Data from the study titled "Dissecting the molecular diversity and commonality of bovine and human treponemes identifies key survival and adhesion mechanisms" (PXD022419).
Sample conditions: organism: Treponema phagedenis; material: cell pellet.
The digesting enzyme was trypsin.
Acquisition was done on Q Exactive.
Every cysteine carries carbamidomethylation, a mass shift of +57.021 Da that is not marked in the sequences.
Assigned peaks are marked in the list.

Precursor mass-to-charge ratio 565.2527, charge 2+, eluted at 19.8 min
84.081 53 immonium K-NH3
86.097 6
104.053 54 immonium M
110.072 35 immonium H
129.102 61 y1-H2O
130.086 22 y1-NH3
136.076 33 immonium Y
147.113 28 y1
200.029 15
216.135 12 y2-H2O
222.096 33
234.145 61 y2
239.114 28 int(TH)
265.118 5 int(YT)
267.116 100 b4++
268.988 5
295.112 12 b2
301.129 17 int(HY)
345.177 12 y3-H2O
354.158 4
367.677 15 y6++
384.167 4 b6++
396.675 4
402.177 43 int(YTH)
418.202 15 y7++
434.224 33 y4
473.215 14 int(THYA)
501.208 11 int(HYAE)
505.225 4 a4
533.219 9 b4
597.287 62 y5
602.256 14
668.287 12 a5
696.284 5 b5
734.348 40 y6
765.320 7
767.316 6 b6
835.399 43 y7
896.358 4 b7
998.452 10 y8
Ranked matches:
1) MYTHYAESK 99%
Modifications: none
Chemical formula: C50H72N12O16S
Theoretical neutral mass: 1128.4910 Da
Error: -0.1 ppm
Matched intensity: 91%
Backbone bonds with an ion: 8 of 8
Order not fixed by the main ion series: none